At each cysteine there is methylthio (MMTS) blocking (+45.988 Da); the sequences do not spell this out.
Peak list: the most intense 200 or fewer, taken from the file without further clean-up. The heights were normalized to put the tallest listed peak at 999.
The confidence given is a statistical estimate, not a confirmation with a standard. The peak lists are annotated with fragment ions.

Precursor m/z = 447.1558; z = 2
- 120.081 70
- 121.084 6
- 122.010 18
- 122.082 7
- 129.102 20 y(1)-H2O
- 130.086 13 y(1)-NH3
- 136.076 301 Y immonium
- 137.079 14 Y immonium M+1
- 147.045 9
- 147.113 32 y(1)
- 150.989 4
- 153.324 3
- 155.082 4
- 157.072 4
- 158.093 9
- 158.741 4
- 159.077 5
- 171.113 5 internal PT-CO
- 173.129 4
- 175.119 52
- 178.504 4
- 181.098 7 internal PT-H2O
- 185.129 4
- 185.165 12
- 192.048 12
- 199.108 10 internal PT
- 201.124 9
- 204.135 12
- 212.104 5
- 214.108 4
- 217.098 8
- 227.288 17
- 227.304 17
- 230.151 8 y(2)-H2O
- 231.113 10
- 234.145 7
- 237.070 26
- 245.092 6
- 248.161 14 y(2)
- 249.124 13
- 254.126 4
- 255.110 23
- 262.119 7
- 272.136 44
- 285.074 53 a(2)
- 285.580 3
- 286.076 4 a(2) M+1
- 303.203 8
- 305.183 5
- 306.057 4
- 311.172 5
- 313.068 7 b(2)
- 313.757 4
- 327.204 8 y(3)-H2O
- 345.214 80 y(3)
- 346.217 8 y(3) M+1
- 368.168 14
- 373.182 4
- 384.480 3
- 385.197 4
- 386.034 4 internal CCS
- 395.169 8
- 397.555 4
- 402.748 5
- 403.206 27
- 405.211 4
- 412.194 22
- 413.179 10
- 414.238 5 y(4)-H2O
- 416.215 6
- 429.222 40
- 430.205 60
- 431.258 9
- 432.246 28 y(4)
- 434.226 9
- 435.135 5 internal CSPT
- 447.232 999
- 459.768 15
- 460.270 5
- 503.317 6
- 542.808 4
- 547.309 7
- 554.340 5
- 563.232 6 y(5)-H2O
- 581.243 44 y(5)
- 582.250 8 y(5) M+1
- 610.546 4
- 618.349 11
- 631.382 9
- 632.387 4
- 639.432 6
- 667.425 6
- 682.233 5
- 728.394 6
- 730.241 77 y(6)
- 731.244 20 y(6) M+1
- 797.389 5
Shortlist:
1) YCCSPTK (confidence 0.99)
Elemental formula: C35H56N8O11S4
Cleavages seen: 6 of 6
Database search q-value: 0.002
Observed mass: 892.297 Da
Stretches of unproven order: none

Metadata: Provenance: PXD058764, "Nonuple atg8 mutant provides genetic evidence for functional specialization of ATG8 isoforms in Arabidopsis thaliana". Species sampled: Arabidopsis thaliana. Conditions of this sample: strain: Col-0; material: seedlings, 7-day-old; extract: streptavidin pull-down of biotinylated proteins, on-bead trypsin digest. Digestion protease: trypsin. Instrument = Orbitrap Exploris 480; fragmentation = HCD.